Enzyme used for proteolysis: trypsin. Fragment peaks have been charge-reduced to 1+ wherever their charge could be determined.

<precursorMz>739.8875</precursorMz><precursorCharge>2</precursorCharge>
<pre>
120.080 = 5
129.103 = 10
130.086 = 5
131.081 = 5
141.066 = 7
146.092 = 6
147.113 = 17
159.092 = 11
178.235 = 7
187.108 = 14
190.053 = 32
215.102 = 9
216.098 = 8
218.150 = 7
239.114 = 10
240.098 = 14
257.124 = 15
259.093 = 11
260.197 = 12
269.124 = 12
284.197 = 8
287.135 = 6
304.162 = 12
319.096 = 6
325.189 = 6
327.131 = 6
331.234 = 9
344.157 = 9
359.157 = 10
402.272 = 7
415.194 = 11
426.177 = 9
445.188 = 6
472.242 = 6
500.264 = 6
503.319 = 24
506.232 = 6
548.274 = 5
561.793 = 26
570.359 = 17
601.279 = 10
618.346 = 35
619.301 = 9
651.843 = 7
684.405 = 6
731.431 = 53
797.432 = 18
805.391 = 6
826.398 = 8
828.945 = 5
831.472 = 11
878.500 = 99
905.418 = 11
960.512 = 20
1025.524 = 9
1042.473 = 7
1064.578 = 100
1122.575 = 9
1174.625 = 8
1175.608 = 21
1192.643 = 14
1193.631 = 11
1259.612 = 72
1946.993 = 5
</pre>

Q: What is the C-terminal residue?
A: K (lysine).

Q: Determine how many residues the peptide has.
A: 13 residues.

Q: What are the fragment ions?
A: y1 +K (147.11), y2 +L (260.20), y3 +A (331.23), y4 +A (402.27), y5 +T (503.32), y6 +D (618.35), y7 +I (731.43), y8 +F (878.50), y9 +W (1064.58), y10 +Q (1192.64), b3 +ASQ (287.14), b4 +Q (415.19), b5 +W (601.28), y1-H2O (129.10), y1-NH3 (130.09), y10-H2O (1174.63), y10-NH3 (1175.61), y11-H2O²⁺ (651.84), b2-H2O (141.07), b3-H2O (269.12), a2 (131.08), int. SQ (216.10), int. QQ (257.12), int. SQQ (344.16), int. DTAA (359.16), F immonium (120.08), W immonium (159.09)

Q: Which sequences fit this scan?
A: ASQQWFIDTAALK
Est. probability: 99%